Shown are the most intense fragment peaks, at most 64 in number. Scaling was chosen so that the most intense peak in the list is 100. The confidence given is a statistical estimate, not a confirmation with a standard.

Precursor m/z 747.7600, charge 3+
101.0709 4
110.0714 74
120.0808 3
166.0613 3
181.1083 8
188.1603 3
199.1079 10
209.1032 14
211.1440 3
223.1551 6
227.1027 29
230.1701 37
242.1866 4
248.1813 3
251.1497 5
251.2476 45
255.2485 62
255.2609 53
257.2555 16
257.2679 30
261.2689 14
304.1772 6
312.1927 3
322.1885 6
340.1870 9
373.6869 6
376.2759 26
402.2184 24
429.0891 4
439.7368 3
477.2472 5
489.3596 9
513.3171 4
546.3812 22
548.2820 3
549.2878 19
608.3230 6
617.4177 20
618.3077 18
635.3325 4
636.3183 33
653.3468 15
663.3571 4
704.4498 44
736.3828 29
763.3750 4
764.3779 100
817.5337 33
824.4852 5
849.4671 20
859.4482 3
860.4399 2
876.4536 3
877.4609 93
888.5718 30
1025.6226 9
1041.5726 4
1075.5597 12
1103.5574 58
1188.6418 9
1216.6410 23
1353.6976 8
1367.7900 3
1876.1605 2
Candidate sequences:
1) [TMT6plex]-GDFSQLPELHALSAGLK[TMT6plex] (prob. 0.99)
Formula: C96[13C]8H167N23[15N]2O29
Explained intensity: 74%
Bond coverage: 14 of 16
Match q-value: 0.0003
Measured neutral mass: 2240.258 Da
Residues whose order the peaks leave open: G1-D2, P7-E8
Fragment ions: 764.38 b5 | 877.46 b6 | 110.07 Imm-H | 1103.56 b8 | 704.45 y5 | 230.17 intact tag | 817.53 y6 | 636.32 b4 | 888.57 y7 | 736.38 a5 | 227.10 int(PE) | 376.28 y1 | 402.22 b2 | 1216.64 b9 | 546.38 y3 | 849.47 a6 | 617.42 y4 | 549.29 b3 | 618.31 b4-H2O | 209.10 int(HA) | 1075.56 a8 | 199.11 int(PE-CO) | 340.19 int(LPE) | 1188.64 a9 | 1025.62 y8 | 489.36 y2 | 181.11 int(HA-CO) | 1353.70 b10 | 322.19 int(LHA) | 223.16 int(LH-CO) | 608.32 a4 | 251.15 int(LH) | 477.25 int(PELH) | 101.07 Imm-Q | 513.32 y8++ | 120.08 Imm-F | 859.45 b6-H2O | 211.14 int(LP) | 548.28 int(PELHA) | 860.44 b6-NH3

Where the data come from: Sample: Cyprinodon variegatus. Recorded for this sample: run type: fraction series; material: liver; sex: male; TMT mix: 5 ethinyl estradiol 100 ng/L pools and 5 solvent control (DMSO) pools; time: 7 days exposure. For digestion, trypsin was used. The instrument in this experiment was LTQ Orbitrap Elite.